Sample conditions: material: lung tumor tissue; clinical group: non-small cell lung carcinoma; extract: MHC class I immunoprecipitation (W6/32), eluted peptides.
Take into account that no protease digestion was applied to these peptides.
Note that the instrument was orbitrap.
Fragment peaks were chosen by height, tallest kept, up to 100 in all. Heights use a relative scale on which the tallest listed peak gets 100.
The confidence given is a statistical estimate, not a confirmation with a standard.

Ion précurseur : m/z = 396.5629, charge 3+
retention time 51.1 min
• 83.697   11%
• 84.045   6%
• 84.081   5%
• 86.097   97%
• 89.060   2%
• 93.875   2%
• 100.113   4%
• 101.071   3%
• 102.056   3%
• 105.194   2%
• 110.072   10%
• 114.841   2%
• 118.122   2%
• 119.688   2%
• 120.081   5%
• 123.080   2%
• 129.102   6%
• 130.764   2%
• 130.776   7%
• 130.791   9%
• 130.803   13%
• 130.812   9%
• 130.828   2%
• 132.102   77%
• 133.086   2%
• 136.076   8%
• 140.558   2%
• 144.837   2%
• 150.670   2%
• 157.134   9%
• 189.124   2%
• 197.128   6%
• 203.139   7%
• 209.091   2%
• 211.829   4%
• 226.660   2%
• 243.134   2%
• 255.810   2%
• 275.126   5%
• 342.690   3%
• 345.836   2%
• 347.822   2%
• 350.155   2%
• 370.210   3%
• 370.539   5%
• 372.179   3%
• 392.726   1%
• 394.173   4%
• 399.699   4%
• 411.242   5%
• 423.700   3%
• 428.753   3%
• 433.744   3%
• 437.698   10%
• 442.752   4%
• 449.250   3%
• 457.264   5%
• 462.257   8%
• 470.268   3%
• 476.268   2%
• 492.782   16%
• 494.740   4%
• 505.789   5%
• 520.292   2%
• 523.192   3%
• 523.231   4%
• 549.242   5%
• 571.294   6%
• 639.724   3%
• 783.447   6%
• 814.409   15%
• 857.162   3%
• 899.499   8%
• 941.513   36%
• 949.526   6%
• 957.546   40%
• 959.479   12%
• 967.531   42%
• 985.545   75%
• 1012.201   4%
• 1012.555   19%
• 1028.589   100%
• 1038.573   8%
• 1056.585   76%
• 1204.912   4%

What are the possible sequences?
ERERLVTTAL (99%)

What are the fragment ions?
84.045	Imm-E-H2O
86.097	Imm-L/I
102.056	a1
132.102	y1
203.139	y2
342.690	b5²⁺
433.744	b7-H2O²⁺
442.752	b7²⁺
571.294	b4
783.447	b6
957.546	a8
967.531	b8-H2O
985.545	b8
1028.589	a9
1038.573	b9-H2O
1056.585	b9

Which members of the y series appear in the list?
y1 and y2.